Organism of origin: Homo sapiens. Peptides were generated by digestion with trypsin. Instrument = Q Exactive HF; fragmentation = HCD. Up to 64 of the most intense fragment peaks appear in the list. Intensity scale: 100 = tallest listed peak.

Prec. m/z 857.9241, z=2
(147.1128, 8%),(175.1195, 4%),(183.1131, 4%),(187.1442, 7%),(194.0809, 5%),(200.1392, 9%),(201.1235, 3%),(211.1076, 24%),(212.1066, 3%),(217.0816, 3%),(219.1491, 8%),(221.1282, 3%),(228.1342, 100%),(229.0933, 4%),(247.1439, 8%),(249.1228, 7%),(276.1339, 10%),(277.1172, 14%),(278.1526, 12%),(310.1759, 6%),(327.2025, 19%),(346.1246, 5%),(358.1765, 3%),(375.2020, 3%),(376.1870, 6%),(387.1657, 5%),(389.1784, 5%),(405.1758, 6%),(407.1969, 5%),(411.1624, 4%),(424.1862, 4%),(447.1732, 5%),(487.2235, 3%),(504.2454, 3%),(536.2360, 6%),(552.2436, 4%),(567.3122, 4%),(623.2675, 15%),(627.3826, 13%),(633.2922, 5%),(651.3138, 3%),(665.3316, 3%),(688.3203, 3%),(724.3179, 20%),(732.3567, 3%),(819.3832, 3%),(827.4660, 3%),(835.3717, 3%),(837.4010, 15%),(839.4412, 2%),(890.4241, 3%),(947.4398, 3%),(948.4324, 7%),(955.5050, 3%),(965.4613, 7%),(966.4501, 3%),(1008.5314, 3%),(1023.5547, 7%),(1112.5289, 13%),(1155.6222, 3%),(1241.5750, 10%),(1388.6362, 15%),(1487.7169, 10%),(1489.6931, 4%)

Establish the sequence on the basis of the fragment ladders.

With m/z 857.9241 and charge 2+, the precursor has a neutral mass of 1713.834 Da.

The y series goes from the C-terminus, and its starting value is water plus a proton (19.018):
y1 147.1128: +128.0950 = K
y2 278.1526: +131.0398 = M
y3 407.1969: +129.0443 = E
y4 536.2360: +129.0391 = E
y5 623.2675: +87.0315 = S
y6 724.3179: +101.0504 = T
y7 837.4010: +113.0831 = L/I
y8 965.4613: +128.0603 = Q
y9 1112.5289: +147.0676 = F
y10 1241.5750: +129.0461 = E
y11 1388.6362: +147.0612 = F
y12 1487.7169: +99.0807 = V
The whole peptide (MH+) lies 227.12 above the last y ion, matching perhaps A + R, or L/I + N, or Q + V (order unknown)

b ladder, starting at 1.007 for a proton, read from the N-terminus:
b2 228.1342: +227.1269 = perhaps A + R, or L/I + N, or Q + V (order unknown)
b3 327.2025: +99.0683 = V

What the steps support is {227.1269}VFEFQLTSEEMK; they leave the rest open. I and L are not distinguished.

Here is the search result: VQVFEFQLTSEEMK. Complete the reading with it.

- VQ: calculated 227.127, observed 227.1269
Total: 1713.828 Da calculated, 1713.834 Da from the precursor.

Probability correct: 99%
Annotation: 147.1128 (y1+); 278.1526 (y2+); 407.1969 (y3+); 536.2360 (y4+); 623.2675 (y5+); 724.3179 (y6+); 837.4010 (y7+); 965.4613 (y8+); 1112.5289 (y9+); 1241.5750 (y10+); 1388.6362 (y11+); 1487.7169 (y12+); 228.1342 (b2+); 327.2025 (b3+); 819.3832 (y7-H2O+); 947.4398 (y8-H2O+); 948.4324 (y8-NH3+); 211.1076 (b2-NH3+); 310.1759 (b3-NH3+); 200.1392 (a2+); 217.0816 (internal-SE); 219.1491 (internal-VF-CO); 247.1439 (internal-VF); 249.1228 (internal-FE-CO); 276.1339 (internal-FQ); 277.1172 (internal-FE); 346.1246 (internal-SEE); 358.1765 (internal-VFE-H2O); 375.2020 (internal-QVF); 376.1870 (internal-VFE); 387.1657 (internal-EFQ-H2O); 405.1758 (internal-EFQ); 424.1862 (internal-FEF); 447.1732 (internal-TSEE); 504.2454 (internal-QVFE); 552.2436 (internal-FEFQ)